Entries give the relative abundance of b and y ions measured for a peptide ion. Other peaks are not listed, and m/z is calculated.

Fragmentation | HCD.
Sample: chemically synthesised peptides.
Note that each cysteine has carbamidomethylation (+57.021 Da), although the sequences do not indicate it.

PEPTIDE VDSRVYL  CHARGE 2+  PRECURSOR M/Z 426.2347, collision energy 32
m=752.394 h=100 <y(6)>
m=637.367 h=73 <y(5)>
m=458.236 h=17 <b(4)>
m=132.102 h=13 <y(1)>
m=557.304 h=10 <b(5)>
m=215.103 h=9 <b(2)>
m=720.367 h=9 <b(6)>
m=295.165 h=5 <y(2)>
m=550.335 h=2 <y(4)>
m=229.622 h=1 <b(4)^2>
m=279.156 h=1 <b(5)^2>

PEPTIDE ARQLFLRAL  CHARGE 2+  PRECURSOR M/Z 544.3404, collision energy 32
m=443.275 h=100 <b(7)^2>
m=860.535 h=79 <y(7)>
m=619.393 h=58 <y(5)>
m=616.357 h=50 <b(5)>
m=732.477 h=46 <y(6)>
m=228.146 h=42 <b(2)>
m=729.441 h=33 <b(6)>
m=472.324 h=29 <y(4)>
m=203.139 h=25 <y(2)>
m=469.288 h=25 <b(4)>
m=132.102 h=21 <y(1)>
m=478.793 h=21 <b(8)^2>
m=359.240 h=17 <y(3)>
m=356.204 h=12 <b(3)>
m=508.822 h=8 <y(8)^2>
m=365.224 h=4 <b(6)^2>

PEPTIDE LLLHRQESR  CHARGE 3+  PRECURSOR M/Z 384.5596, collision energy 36
m=463.252 h=100 <y(7)^2>
m=262.151 h=89 <y(2)>
m=406.710 h=67 <y(6)^2>
m=175.119 h=58 <y(1)>
m=519.794 h=55 <y(8)^2>
m=519.252 h=37 <y(4)>
m=338.180 h=15 <y(5)^2>
m=227.175 h=12 <b(2)>
m=391.194 h=9 <y(3)>

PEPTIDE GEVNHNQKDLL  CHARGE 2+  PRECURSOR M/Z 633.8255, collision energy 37
m=511.736 h=100 <b(9)^2>
m=187.071 h=86 <b(2)>
m=779.343 h=48 <b(7)>
m=651.284 h=40 <b(6)>
m=537.242 h=39 <b(5)>
m=1022.465 h=27 <b(9)>
m=245.186 h=22 <y(2)>
m=286.140 h=20 <b(3)>
m=568.278 h=18 <b(10)^2>
m=488.308 h=15 <y(4)>
m=491.259 h=14 <y(8)^2>
m=132.102 h=13 <y(1)>
m=981.511 h=13 <y(8)>
m=867.468 h=12 <y(7)>
m=730.409 h=9 <y(6)>
m=434.238 h=8 <y(7)^2>
m=907.438 h=7 <b(8)>